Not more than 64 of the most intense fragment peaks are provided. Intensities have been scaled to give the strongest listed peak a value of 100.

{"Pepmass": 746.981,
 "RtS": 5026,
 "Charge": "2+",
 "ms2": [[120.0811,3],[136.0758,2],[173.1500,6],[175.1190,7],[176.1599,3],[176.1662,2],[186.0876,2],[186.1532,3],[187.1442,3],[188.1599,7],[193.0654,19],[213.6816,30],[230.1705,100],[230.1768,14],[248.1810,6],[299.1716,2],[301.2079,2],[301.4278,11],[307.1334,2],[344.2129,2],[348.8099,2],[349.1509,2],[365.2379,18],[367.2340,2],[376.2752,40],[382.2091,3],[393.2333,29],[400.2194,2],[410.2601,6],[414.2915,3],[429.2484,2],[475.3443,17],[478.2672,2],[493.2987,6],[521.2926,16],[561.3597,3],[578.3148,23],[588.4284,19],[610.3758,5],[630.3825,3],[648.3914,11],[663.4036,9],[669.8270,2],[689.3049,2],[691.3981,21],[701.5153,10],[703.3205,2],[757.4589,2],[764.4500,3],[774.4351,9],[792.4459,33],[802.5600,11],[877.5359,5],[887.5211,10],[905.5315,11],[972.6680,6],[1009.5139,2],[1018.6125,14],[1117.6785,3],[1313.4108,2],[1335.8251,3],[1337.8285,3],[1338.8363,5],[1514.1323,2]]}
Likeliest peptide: (tmt)-YQGLTILVK(tmt), high
PTMs: a TMT 6/10/11-plex tag on the N-terminus and a TMT 6/10/11-plex tag on K9
Molecular formula: C65[13C]8H123N13[15N]2O17
Calculated monoisotopic mass: 1491.9430 Da
Explained intensity: 69%
Cleavages seen: 8 of 8
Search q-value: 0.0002
Protein: Glutamate receptor ionotropic, NMDA 1 (Grin1, P35438)
Residues: 535-543
Assignments: 136.0758 (Imm-Y) | 186.0876 (int QG) | 230.1705 (intact tag) | 299.1716 (int QGL) | 365.2379 (a1) | 376.2752 (y1) | 393.2333 (b1) | 400.2194 (int QGLT) | 475.3443 (y2) | 493.2987 (a2) | 521.2926 (b2) | 578.3148 (b3) | 588.4284 (y3) | 663.4036 (a4) | 691.3981 (b4) | 701.5153 (y4) | 764.4500 (a5) | 774.4351 (b5-H2O) | 792.4459 (b5) | 802.5600 (y5) | 877.5359 (a6) | 887.5211 (b6-H2O) | 905.5315 (b6) | 972.6680 (y7) | 1018.6125 (b7) | 1117.6785 (b8)

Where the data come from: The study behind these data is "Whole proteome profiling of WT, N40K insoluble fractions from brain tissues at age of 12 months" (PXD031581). Species sampled: Mus musculus. The sample: run type: fraction series; material: hippocampus; time: 12 months of age; extract: RIPA-insoluble fraction (8 M urea, 2% SDS); tmt mix: wild type and N40K transgenic; fraction: 35. Digestion: trypsin. Precursors were fragmented using HCD; instrument: Q Exactive HF.